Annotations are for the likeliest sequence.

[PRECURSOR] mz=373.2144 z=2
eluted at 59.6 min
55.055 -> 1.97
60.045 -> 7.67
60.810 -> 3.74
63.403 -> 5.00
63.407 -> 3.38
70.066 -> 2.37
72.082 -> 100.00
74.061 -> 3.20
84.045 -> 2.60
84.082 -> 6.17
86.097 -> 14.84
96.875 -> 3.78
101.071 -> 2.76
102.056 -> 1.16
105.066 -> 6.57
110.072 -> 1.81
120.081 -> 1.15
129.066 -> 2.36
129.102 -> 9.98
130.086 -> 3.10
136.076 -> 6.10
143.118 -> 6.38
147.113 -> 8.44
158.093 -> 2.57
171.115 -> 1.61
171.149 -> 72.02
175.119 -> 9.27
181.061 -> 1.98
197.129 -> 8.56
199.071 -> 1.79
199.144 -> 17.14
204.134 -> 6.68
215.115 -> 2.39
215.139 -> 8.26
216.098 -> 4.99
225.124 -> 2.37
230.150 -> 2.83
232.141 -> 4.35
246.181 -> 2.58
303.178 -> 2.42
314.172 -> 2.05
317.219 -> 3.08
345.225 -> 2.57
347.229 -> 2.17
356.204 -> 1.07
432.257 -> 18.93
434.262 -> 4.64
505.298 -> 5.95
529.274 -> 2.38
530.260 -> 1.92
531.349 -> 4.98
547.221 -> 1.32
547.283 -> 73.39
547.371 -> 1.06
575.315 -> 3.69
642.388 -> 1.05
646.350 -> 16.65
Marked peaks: 175.119 -> y1 +R, 232.141 -> y2 +G, 345.225 -> y3 +L, 432.257 -> y4 +S, 547.283 -> y5 +N(+0.98), 646.350 -> y6 +V, 199.144 -> b2 +VV, 314.172 -> b3 +N(+0.98), 158.093 -> y1-NH3, 215.115 -> y2-NH3, 529.274 -> y5-H2O, 530.260 -> y5-NH3, 171.149 -> a2, 143.118 -> int(LG-CO), 171.115 -> int(LG), 60.045 -> imm S, 72.082 -> imm V, 86.097 -> imm L/I
Best hit: VVN(+0.98)SLGR
Assignment confidence: very high, 99%
Close rivals: none in contention
PTMs: deamidation on N3
Error: +1.7 ppm
Share of listed intensity explained: 71%
Stretches of unproven order: none

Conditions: Sample details: organism: Synechococcus; treatment: cyanophage infection. The protease used was trypsin. The instrument in this experiment was Q Exactive; ions were fragmented by HCD.